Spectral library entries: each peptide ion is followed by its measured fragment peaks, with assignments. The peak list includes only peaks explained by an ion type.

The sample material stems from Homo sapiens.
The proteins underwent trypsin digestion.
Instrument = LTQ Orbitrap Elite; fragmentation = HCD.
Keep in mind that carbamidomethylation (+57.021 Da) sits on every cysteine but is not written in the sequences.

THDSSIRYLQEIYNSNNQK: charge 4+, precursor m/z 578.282
129.102 <92> [y1-H2O]
136.076 <945> [Y immonium]
147.113 <52> [y1]
211.119 <63> [a2]
239.114 <484> [b2]
258.143 <52> [y2-NH3]
278.112 <82> [internal-YN]
354.141 <125> [b3]
372.186 <54> [y3-NH3]
389.213 <82> [y3]
399.198 <67> [b7^2+]
480.729 <114> [b8^2+]
486.236 <57> [y4-NH3]
503.256 <105> [y4]
537.271 <245> [b9^2+]
573.265 <62> [y5-NH3]
590.289 <308> [y5]
601.301 <516> [b10^2+]
656.816 <58> [b11-H2O^2+]
657.312 <115> [b11-NH3^2+]
665.823 <999> [b11^2+]
686.324 <72> [y6-H2O]
687.310 <148> [y6-NH3]
704.334 <402> [y6]
850.368 <124> [y7-NH3]
867.398 <322> [y7]
1073.527 <85> [b9]
1330.625 <66> [b11]
1331.639 <78> [b11 M+1]
Confidence: 0.99

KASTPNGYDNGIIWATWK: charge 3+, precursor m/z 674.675
129.102 <765> [y1-H2O]
130.086 <89> [y1-NH3]
136.076 <604> [Y immonium]
147.113 <198> [y1]
159.091 <660> [W immonium]
212.103 <82> [internal-PN]
300.168 <127> [internal-IW]
333.191 <256> [y2]
359.170 <93> [internal-WAT]
370.208 <110> [b4-H2O]
388.215 <128> [b4]
434.242 <340> [y3]
472.253 <81> [internal-IWAT]
505.277 <452> [y4]
544.736 <87> [b11-NH3^2+]
547.215 <93> [internal-PNGYD]
553.246 <285> [b11^2+]
638.323 <81> [b7-H2O]
639.303 <80> [b7-NH3]
656.336 <220> [b7]
657.329 <111> [b13-H2O^2+]
691.358 <706> [y5]
804.438 <999> [y6]
934.424 <162> [b9]
974.532 <109> [y8]
1087.487 <121> [b11-H2O]
1105.496 <426> [b11]
1201.551 <122> [b12-NH3]
1218.581 <98> [b12]
Confidence: 0.99